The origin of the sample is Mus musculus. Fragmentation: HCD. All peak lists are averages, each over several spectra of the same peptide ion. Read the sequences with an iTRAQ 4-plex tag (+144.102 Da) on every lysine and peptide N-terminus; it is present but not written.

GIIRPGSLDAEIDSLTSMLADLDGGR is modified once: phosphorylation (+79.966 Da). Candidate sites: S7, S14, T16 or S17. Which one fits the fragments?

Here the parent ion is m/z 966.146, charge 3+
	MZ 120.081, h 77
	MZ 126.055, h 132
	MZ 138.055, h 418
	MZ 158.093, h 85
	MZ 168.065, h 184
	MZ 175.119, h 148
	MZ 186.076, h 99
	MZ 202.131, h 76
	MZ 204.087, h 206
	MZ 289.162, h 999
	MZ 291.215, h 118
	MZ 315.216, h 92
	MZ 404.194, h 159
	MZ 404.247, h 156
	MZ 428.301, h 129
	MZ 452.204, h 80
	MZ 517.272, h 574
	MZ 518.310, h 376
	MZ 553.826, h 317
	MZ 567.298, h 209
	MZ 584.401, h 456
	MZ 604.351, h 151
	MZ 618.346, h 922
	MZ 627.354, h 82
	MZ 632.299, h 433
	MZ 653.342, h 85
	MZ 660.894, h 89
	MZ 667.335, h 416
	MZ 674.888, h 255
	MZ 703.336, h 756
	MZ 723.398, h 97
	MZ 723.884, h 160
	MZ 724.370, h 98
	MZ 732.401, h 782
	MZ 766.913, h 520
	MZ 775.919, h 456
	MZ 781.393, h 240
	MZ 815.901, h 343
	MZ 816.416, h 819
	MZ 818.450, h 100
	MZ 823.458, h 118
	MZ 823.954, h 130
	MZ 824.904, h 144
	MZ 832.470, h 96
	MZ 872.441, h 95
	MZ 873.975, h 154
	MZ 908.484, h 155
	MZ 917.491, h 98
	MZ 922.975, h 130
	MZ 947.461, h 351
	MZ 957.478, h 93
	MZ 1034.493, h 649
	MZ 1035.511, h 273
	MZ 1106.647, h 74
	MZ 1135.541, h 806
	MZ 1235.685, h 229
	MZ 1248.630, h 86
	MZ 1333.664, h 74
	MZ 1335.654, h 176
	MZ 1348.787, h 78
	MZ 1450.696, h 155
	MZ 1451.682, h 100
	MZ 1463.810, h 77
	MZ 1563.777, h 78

The fragment evidence, b9^2 at 567.298, b11^2 at 667.335 and b13^2 at 781.393, agrees with S7 but not with S14. For b11^2 at 667.335, b13^2 at 781.393 and y11 at 1135.541, S7 gives a match and placement on T16 gives none. The observation of b11^2 at 667.335, y10 at 1034.493 and y11 at 1135.541 is consistent with S7 and inconsistent with S17. The modification resides on S7; written in full, GIIRPGS[+79.9663]LDAEIDSLTSMLADLDGGR.

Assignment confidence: confident
Annotation: y3 (289.162), b11-98^2 (618.346), y8 (816.416), y11 (1135.541), b13-98^2 (732.401), y7 (703.336), y10 (1034.493), y5 (517.272), b14-98^2 (775.919), b4 (584.401), y6 (632.299), b11^2 (667.335), b9-98^2 (518.310), y9 (947.461), b14-18^2 (815.901), b10-98^2 (553.826), y10 M+1 (1035.511), b12-98^2 (674.888), b13^2 (781.393), b11-98 (1235.685), b9^2 (567.298), y13 (1335.654), b12^2 (723.884), y4 (404.194), b7-98^2 (404.247), y14 (1450.696), y1 (175.119), b14^2 (824.904), b16-18^2 (922.975), b3 (428.301), y14 M+1 (1451.682), b15-98^2 (832.470), b15-18^2 (872.441), b2 (315.216), y12 (1248.630), y1-17 (158.093), y15 (1563.777), b12-98 (1348.787), b13-98 (1463.810), b1 (202.131), b10-98 (1106.647), b11 (1333.664)